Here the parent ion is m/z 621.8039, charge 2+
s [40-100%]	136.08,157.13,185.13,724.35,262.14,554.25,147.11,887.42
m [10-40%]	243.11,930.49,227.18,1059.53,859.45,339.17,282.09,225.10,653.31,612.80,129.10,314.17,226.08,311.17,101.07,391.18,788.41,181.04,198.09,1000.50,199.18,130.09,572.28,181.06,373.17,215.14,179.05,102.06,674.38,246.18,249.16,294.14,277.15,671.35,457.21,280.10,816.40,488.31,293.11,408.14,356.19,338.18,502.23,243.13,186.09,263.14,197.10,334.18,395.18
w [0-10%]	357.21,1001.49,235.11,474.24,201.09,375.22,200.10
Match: QNLYAVYEDK, probability 99%
Chemical formula: C56H83N13O19 | Observed mass: 1241.593 Da | Order not fixed by the main ion series: Q1-N2
Peak assignments: {"y(1)": 147.11, "y(2)": 262.14, "y(3)": 391.18, "y(4)": 554.25, "y(5)": 653.31, "y(6)": 724.35, "y(7)": 887.42, "y(8)": 1000.50, "b(2)": 243.11, "b(3)": 356.19, "y(1)-H2O": 129.10, "y(1)-NH3": 130.09, "y(3)-H2O": 373.17, "b(2)-H2O": 225.10, "b(2)-NH3": 226.08, "b(3)-H2O": 338.18, "b(3)-NH3": 339.17, "b(4)-NH3": 502.23, "b(5)-H2O": 572.28, "b(6)-H2O": 671.35, "a(1)": 101.07, "precursor-H2O²⁺": 612.80, "int YA": 235.11, "int LY-CO": 249.16, "int VY": 263.14, "int LY": 277.15, "int YE": 293.11, "int YAV": 334.18, "int YED": 408.14, "E immonium": 102.06, "Y immonium": 136.08}
Probably co-isolated: ALEAANGELEVK (2+), giving b(2) 185.13, y(2) 246.18, b(3) 314.17, y(3) 375.22, y(4) 488.31, y(6) 674.38, y(7) 788.41, y(8) 859.45, y(9) 930.49, y(10) 1059.53

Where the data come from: Digestion was done with trypsin. Run on Q Exactive HF, fragmented with HCD.